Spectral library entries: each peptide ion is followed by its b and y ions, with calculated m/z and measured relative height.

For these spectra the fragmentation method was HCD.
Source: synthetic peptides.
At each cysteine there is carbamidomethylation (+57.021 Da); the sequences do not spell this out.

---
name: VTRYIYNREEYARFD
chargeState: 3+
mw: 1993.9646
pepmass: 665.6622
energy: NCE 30
mz_array: [134.045, 201.123, 281.113, 357.224, 508.251, 533.793, 543.254, 598.315, 662.836, 671.315, 744.367, 779.886, 796.435, 800.357, 819.881, 929.400]
intensity_array: [40, 29, 25, 43, 24, 20, 23, 17, 100, 53, 37, 27, 21, 42, 87, 39]
annotation: ["y1", "b2", "y2", "b3", "y4", "b8 2+", "y8 2+", "b9 2+", "b10 2+", "y5", "b11 2+", "b12 2+", "b6", "y6", "y12 2+", "y7"]

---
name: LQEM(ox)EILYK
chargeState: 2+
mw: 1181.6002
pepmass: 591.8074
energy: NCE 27
mz_array: [147.113, 242.150, 310.176, 371.193, 406.715, 423.260, 471.236, 518.228, 535.265, 536.344, 647.271, 665.387, 760.355, 812.422, 873.439, 941.465, 1036.502, 1069.523]
intensity_array: [19, 66, 28, 8, 1, 22, 2, 2, 27, 8, 4, 8, 7, 16, 4, 100, 2, 8]
annotation: ["y1", "b2", "y2", "b3", "y6 2+", "y3", "y7 2+", "b4", "y8 2+", "y4", "b5", "y5", "b6", "y6", "b7", "y7", "b8", "y8"]

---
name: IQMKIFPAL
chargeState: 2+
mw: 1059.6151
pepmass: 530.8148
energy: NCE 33
mz_array: [132.102, 203.139, 242.150, 300.192, 373.190, 381.223, 429.749, 447.260, 465.267, 474.273, 501.285, 614.369, 761.438, 819.480, 858.491, 929.528, 947.538]
intensity_array: [52, 11, 85, 100, 8, 4, 6, 49, 28, 2, 19, 28, 54, 77, 2, 29, 18]
annotation: ["y1", "y2", "b2", "y3", "b3", "b6 2+", "b7 2+", "y4", "b8 2+", "y8 2+", "b4", "b5", "b6", "y7", "b7", "b8", "y8"]

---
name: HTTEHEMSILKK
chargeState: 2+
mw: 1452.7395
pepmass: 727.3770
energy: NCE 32
mz_array: [147.113, 239.114, 275.208, 368.156, 388.292, 477.193, 654.324, 658.848, 735.306, 848.491, 866.346, 953.378, 985.550, 1066.462, 1179.546, 1215.640, 1316.688]
intensity_array: [63, 100, 75, 29, 30, 69, 34, 30, 24, 19, 22, 42, 28, 27, 39, 63, 35]
annotation: ["y1", "b2", "y2", "b6 2+", "y3", "b8 2+", "b11 2+", "y11 2+", "b6", "y7", "b7", "b8", "y8", "b9", "b10", "y10", "y11"]

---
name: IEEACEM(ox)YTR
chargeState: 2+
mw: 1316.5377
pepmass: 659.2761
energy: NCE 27
mz_array: [175.119, 243.134, 276.167, 372.177, 438.173, 439.230, 443.214, 473.691, 538.213, 586.265, 602.734, 603.244, 715.308, 732.287, 875.339, 879.322, 946.376, 1075.418, 1204.461]
intensity_array: [10, 100, 14, 30, 16, 17, 10, 9, 8, 18, 9, 7, 30, 2, 50, 1, 56, 96, 25]
annotation: ["y1", "b2", "y2", "b3", "y6 2+", "y3", "b4", "y7 2+", "y8 2+", "y4", "y9 2+", "b5", "y5", "b6", "y6", "b7", "y7", "y8", "y9"]

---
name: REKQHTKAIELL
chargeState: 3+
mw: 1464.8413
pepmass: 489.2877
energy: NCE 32
mz_array: [132.102, 245.186, 271.656, 286.151, 340.185, 390.709, 414.246, 454.757, 490.275, 542.305, 546.817, 611.339, 667.881, 679.363, 780.411, 787.492, 908.506, 979.543, 1092.627]
intensity_array: [38, 15, 1, 2, 7, 3, 5, 6, 23, 6, 32, 100, 51, 9, 4, 1, 3, 2, 1]
annotation: ["y1", "y2", "b4 2+", "b2", "b5 2+", "b6 2+", "b3", "b7 2+", "b8 2+", "b4", "b9 2+", "b10 2+", "b11 2+", "b5", "b6", "y7", "b7", "b8", "b9"]

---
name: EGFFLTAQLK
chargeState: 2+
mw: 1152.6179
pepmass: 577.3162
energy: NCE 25
mz_array: [147.113, 187.071, 260.197, 334.140, 337.216, 388.255, 410.750, 459.293, 481.208, 484.284, 512.795, 560.340, 594.292, 673.424, 695.340, 766.377, 820.493, 894.436, 967.561, 1007.520, 1024.583]
intensity_array: [6, 13, 7, 19, 1, 5, 7, 24, 5, 8, 1, 100, 3, 68, 1, 1, 47, 1, 6, 1, 3]
annotation: ["y1", "b2", "y2", "b3", "y6 2+", "y3", "y7 2+", "y4", "b4", "y8 2+", "y9 2+", "y5", "b5", "y6", "b6", "b7", "y7", "b8", "y8", "b9", "y9"]